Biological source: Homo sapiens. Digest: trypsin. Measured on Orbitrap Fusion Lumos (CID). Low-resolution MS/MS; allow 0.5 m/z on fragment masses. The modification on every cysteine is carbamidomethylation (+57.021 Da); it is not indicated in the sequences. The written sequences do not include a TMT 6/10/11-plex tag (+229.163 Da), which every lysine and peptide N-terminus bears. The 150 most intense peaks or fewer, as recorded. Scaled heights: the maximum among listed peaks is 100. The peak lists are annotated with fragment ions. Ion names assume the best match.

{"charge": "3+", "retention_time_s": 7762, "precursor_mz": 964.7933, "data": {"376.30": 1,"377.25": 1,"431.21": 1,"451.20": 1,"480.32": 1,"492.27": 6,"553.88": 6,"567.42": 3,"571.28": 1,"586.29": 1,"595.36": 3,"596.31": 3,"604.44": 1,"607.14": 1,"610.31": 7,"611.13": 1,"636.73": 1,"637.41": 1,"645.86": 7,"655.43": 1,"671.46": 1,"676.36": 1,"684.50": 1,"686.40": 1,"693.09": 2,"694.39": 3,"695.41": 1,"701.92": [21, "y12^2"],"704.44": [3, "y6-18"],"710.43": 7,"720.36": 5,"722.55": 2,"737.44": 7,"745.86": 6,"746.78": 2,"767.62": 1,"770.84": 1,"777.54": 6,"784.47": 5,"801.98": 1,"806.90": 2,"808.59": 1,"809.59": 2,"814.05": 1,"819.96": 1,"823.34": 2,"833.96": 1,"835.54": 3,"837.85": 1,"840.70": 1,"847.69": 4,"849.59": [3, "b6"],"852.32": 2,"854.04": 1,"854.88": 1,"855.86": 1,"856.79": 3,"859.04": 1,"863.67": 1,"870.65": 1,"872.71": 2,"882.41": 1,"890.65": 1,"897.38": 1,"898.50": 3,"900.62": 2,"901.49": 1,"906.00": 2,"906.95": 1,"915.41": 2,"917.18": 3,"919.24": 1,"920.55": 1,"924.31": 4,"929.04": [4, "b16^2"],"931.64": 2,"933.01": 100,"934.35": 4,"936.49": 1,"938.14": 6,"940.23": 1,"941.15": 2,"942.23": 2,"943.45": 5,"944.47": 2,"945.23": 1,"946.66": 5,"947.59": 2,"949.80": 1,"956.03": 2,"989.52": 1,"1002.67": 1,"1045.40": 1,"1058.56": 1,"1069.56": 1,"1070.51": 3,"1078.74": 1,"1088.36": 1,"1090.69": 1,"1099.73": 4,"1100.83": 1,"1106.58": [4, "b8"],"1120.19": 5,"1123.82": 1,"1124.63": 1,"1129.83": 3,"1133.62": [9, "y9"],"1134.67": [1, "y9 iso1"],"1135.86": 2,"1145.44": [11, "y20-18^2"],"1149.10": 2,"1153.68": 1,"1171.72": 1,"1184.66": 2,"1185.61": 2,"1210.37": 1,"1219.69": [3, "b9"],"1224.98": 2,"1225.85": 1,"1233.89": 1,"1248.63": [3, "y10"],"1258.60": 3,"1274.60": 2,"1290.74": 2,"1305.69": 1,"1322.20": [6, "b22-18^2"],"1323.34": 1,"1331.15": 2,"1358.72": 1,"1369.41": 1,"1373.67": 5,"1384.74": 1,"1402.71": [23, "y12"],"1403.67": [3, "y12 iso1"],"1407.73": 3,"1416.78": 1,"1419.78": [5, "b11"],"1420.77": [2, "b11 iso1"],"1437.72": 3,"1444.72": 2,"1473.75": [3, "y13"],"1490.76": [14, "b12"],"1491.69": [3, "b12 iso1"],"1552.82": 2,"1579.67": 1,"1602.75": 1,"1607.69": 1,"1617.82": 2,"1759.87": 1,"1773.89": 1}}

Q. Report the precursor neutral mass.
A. Neutral mass = 3 × (m/z − 1.00728) = 2891.358 Da.

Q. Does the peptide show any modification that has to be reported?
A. Yes, it has oxidation on M19.

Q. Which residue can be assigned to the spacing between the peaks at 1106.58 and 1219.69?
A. The match is leucine or isoleucine (L/I): gap 113.11, residue mass 113.08.

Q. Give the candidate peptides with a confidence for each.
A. NSPGTYQELAEAPGDPQWM(+15.99)ETIGR [0.99]

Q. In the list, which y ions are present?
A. y9, y10, y12 and y13.

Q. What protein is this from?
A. Carabin (TBC1D10C, Q8IV04), residues 114 to 137.

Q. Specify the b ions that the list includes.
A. b6, b8, b9, b11, b12 and b16.

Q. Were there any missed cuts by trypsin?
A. Count: 0.